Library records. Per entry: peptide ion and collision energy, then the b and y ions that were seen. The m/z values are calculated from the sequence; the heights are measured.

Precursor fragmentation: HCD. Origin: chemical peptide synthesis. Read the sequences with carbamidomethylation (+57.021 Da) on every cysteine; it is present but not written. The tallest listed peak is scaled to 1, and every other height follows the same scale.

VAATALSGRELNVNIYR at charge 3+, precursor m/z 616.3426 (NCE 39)
171.113 1.000 b2
175.119 0.540 y1
242.150 0.170 b3
338.182 0.140 y2
343.198 0.040 b4
414.235 0.030 b5
451.266 0.080 y3
565.309 0.160 y4
588.828 0.020 y9^2
617.339 0.140 y10^2
660.855 0.420 y11^2
664.378 0.100 y5
717.397 0.420 y12^2
752.915 0.480 y13^2
778.421 0.150 y6
803.439 0.370 y14^2
838.958 0.630 y15^2
874.476 0.370 y16^2
891.505 0.130 y7
956.516 0.010 b10
1020.547 0.130 y8
1183.643 0.010 b12

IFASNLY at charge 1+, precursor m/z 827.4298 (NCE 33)
182.081 0.060 y1
261.160 1.000 b2
295.165 0.300 y2
332.197 0.490 b3
409.208 0.030 y3
419.229 0.090 b4
533.272 0.510 b5
646.356 0.230 b6

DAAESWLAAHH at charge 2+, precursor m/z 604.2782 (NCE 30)
156.077 0.300 y1
187.071 1.000 b2
258.108 0.770 b3
293.136 0.260 y2
364.173 0.290 y3
387.151 0.190 b4
435.210 0.700 y4
474.183 0.270 b5
475.728 0.130 y8^2
511.246 0.350 y9^2
548.294 0.640 y5
734.373 0.470 y6
821.405 0.970 y7
950.448 0.410 y8
1021.485 0.220 y9

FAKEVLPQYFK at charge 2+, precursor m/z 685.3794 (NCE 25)
147.113 0.130 y1
219.113 0.070 b2
294.181 0.170 y2
347.208 0.150 b3
457.245 0.080 y3
476.250 0.370 b4
538.792 0.030 b9^2
575.319 0.240 b5
576.327 1.000 y9^2
585.303 0.040 y4
611.845 0.210 y10^2
682.356 0.860 y5
688.403 0.460 b6
785.456 0.020 b7
795.440 0.420 y6
894.508 0.420 y7
913.514 0.070 b8
1023.551 0.550 y8
1076.578 0.100 b9
1151.646 0.130 y9
1223.646 0.040 b10

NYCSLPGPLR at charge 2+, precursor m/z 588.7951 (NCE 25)
175.119 0.020 y1
278.114 0.180 b2
385.256 0.020 y3
438.144 0.160 b3
442.277 0.050 y4
450.242 0.070 y8^2
525.176 0.050 b4
531.774 0.070 y9^2
539.330 1.000 y5
638.260 0.050 b5
652.414 0.110 y6
739.446 0.350 y7
899.477 0.610 y8

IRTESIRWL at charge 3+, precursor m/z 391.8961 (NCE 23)
132.102 0.250 y1
250.645 0.120 b4^2
270.192 0.170 b2
294.161 0.050 b5^2
318.181 0.040 y2
371.240 0.080 b3
428.754 0.390 b7^2
474.282 1.000 y3
500.283 0.340 b4
521.793 0.360 b8^2
530.799 0.540 y8^2
587.315 0.270 b5
587.366 0.300 y4
674.398 0.570 y5

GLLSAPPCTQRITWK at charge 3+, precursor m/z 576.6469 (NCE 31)
147.113 0.030 y1
171.113 0.100 b2
284.197 0.040 b3
333.192 0.030 y2
371.229 0.010 b4
434.240 0.020 y3
442.266 0.020 b5
546.785 0.010 y8^2
595.311 0.140 y9^2
643.837 1.000 y10^2
679.356 0.150 y11^2
722.872 0.190 y12^2
779.414 0.090 y13^2
1092.562 0.010 y8
1189.615 0.070 y9
1286.667 0.010 y10

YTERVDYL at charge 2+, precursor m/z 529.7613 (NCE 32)
132.102 0.230 y1
265.118 0.070 b2
295.165 0.110 y2
382.682 0.060 b6^2
550.262 0.090 b4
649.330 0.040 b5
665.362 0.080 y5
764.357 1.000 b6
794.404 0.470 y6
895.452 0.540 y7
927.421 0.270 b7

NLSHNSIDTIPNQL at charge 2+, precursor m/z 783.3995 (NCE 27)
260.160 0.130 y2
374.203 0.050 y3
452.225 0.020 b4
471.256 1.000 y4
566.268 0.020 b5
584.340 0.020 y5
653.300 0.030 b6
717.852 0.060 b13^2
766.384 0.080 b7
881.411 0.070 b8
982.459 0.140 b9
1095.543 0.520 b10
1306.639 0.030 b12

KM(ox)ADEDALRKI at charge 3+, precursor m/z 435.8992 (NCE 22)
300.713 1.000 y5^2
358.227 0.333 y6^2
416.298 0.222 y3
422.748 0.333 y7^2
462.202 0.222 b4
515.780 0.333 y9^2
529.382 0.333 y4
587.798 0.222 b10^2
589.298 0.778 y10^2
591.244 0.111 b5
600.419 0.222 y5
706.271 0.444 b6

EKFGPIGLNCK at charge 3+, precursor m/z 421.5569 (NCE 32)
147.113 0.110 y1
258.145 0.020 b2
267.639 0.020 y4^2
307.143 0.540 y2
401.218 0.020 y7^2
405.213 0.010 b3
421.186 0.620 y3
462.235 0.120 b4
534.270 0.130 y4
559.287 0.030 b5
567.310 0.020 y10^2
591.292 1.000 y5
704.376 0.090 y6
729.393 0.010 b7
858.450 0.010 y8

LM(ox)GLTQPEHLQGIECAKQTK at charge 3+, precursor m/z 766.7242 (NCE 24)
261.127 0.210 b2
318.148 0.097 b3
431.232 0.097 b4
512.250 0.032 b9^2
532.280 0.016 b5
632.821 0.032 b11^2
660.339 0.065 b6
661.332 0.016 b12^2
706.869 0.048 y12^2
717.874 0.016 b13^2
735.382 0.032 y6
819.917 0.484 y14^2
864.424 0.032 y7
883.946 0.097 y15^2
934.470 0.468 y16^2
991.012 0.065 y17^2
1019.523 1.000 y18^2
1034.530 0.048 y9
1076.530 0.016 b19^2
1093.041 0.032 y19^2
1162.589 0.016 y10

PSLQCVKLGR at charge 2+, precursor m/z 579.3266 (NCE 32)
175.119 0.360 y1
185.092 0.410 b2
232.140 0.220 y2
298.176 0.150 b3
345.224 0.220 y3
366.713 0.080 y6^2
426.235 0.170 b4
430.742 0.120 y7^2
463.760 0.030 b8^2
473.319 0.330 y4
487.284 0.510 y8^2
530.800 0.730 y9^2
572.388 0.300 y5
586.265 0.040 b5
685.334 0.080 b6
732.419 1.000 y6
813.429 0.040 b7
860.477 0.770 y7
926.513 0.030 b8
973.561 0.390 y8
1060.593 0.550 y9

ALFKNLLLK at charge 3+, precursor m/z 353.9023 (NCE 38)
147.113 1.000 y1
185.128 0.170 b2
260.197 0.650 y2
332.197 0.020 b3
364.755 0.020 y6^2
373.281 0.250 y3
460.292 0.010 b4
486.365 0.110 y4
574.335 0.070 b5
600.408 0.180 y5
728.503 0.090 y6